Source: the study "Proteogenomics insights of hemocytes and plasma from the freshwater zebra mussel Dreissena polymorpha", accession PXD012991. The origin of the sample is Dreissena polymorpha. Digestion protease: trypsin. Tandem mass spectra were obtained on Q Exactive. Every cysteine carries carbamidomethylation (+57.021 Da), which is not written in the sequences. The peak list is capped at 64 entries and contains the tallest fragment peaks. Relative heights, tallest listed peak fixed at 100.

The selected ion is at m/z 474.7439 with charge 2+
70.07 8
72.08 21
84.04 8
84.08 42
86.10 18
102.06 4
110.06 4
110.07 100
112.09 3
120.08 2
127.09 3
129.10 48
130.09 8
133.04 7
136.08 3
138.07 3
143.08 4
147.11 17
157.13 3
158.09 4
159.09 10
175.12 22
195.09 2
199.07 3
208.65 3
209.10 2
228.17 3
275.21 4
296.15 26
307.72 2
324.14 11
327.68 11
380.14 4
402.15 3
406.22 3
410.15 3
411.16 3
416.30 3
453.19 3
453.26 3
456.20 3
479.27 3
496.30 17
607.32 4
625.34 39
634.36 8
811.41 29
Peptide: HWEHAIR
ID confidence: 95%
PTMs: none | Share of listed intensity explained: 57% | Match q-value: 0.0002 | Organism: Dreissena polymorpha | Order not shown by the fragments: H4-I6
Identified fragments: 84.04 = imm. E-H2O | 86.10 = imm. L/I | 102.06 = imm. E | 110.07 = imm. H | 112.09 = imm. R-NH3 | 158.09 = y1-NH3 | 159.09 = imm. W | 175.12 = y1 | 209.10 = internal HA | 296.15 = a2 | 324.14 = b2 | 406.22 = y6++ | 453.19 = b3 | 479.27 = y4-NH3 | 496.30 = y4 | 607.32 = y5-H2O | 625.34 = y5 | 811.41 = y6